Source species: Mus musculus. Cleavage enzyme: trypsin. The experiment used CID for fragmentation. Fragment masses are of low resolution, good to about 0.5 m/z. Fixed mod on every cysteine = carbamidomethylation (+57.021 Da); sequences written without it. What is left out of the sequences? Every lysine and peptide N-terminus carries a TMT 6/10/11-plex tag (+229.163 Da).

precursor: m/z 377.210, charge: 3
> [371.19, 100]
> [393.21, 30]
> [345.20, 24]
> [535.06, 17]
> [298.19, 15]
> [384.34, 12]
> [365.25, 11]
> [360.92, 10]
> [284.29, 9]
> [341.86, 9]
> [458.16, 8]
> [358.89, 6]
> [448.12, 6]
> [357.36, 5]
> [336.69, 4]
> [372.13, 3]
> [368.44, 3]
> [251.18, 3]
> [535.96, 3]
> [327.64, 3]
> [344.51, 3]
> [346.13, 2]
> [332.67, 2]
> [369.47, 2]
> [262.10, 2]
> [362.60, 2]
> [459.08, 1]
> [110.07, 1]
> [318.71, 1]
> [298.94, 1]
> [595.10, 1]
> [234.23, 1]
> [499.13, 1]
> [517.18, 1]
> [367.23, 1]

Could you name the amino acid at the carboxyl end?
Arginine (R).

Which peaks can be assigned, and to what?
- y3, 360.92
- y4, 448.12
- y5, 535.06
- y6 2+, 336.69
- y7 2+, 393.21
- b1, 345.20
- b2, 458.16
- b3 2+, 298.19
- b4 2+, 341.86
- y6-H2O 2+, 327.64
- y7-H2O 2+, 384.34
- parent-H2O 3+, 371.19
- b2 13C, 459.08
- y5 13C, 535.96

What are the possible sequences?
DIHSSVSR
Confidence: 99%

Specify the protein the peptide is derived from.
E3 ubiquitin-protein ligase RMND5A (Rmnd5a, Q80YQ8), residues 81 to 88; the same sequence is also encoded elsewhere (other genes: 1).